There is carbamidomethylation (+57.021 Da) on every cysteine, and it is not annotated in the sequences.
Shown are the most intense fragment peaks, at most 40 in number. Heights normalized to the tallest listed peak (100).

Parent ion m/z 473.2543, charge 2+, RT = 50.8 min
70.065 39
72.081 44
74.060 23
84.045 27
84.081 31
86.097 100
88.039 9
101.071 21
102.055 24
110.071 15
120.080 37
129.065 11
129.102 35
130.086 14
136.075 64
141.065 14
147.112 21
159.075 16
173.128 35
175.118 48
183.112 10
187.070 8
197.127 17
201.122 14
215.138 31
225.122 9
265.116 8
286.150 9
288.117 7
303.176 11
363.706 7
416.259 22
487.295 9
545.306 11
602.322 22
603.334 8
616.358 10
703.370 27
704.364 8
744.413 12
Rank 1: ELTGELQR, probability 0.99
Modified residues: none | Molecular formula: C39H68N12O15 | Explained intensity: 44% | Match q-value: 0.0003 | Precursor neutral mass: 944.494 Da
Peaks accounted for:
y1: 175.118
y2: 303.176
y3: 416.259
y4: 545.306
y5: 602.322
y6: 703.370
y2-NH3: 286.150
b2-H2O: 225.122
a1: 102.055
a2: 215.138
internal-TGE: 288.117
imm T: 74.060
imm E-H2O: 84.045
imm L/I: 86.097
imm Q: 101.071

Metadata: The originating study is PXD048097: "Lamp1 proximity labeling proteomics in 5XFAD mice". The sample originates from Mus musculus. Sample details: treatment: proximity labeling with Lamp1 bait. The sample was digested using trypsin. Instrument and fragmentation method: Q Exactive, HCD.